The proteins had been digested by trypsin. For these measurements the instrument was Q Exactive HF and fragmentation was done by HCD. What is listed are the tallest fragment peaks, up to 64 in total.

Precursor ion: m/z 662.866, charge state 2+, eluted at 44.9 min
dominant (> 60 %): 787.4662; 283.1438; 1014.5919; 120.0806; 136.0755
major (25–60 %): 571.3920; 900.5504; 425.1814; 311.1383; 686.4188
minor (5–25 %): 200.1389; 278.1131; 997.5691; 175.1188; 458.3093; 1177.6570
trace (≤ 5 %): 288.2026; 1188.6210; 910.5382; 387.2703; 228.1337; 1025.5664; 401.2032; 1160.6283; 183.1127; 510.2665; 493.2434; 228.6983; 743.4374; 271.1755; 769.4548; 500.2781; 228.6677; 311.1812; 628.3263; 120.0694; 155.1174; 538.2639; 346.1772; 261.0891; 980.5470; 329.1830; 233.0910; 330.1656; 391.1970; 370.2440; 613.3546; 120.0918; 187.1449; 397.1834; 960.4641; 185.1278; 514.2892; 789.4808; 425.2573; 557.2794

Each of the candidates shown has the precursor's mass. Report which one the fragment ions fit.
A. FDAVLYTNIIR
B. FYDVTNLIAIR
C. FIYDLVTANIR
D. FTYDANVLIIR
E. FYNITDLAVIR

Answer E: FYNITDLAVIR. b and y ion matches: 3 for A, 5 for B, 3 for C, 3 for D and 13 for E.

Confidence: high, 99%
Peaks accounted for: 787.4662 y7+, 283.1438 a2+, 1014.5919 y9+, 120.0806 immonium F, 136.0755 immonium Y, 571.3920 y5+, 900.5504 y8+, 425.1814 b3+, 311.1383 b2+, 686.4188 y6+, 200.1389 NI-CO internal, 278.1131 YN internal, 997.5691 y9-NH3+, 175.1188 y1+, 458.3093 y4+, 1177.6570 y10+, 288.2026 y2+, 387.2703 y3+, 228.1337 NI internal, 401.2032 TDLA internal, 1160.6283 y10-NH3+, 510.2665 a4+, 271.1755 y2-NH3+, 769.4548 y7-H2O+, 538.2639 b4+, 329.1830 NIT internal, 330.1656 ITD internal, 391.1970 YNI internal, 370.2440 y3-NH3+, 397.1834 a3+, 185.1278 LA internal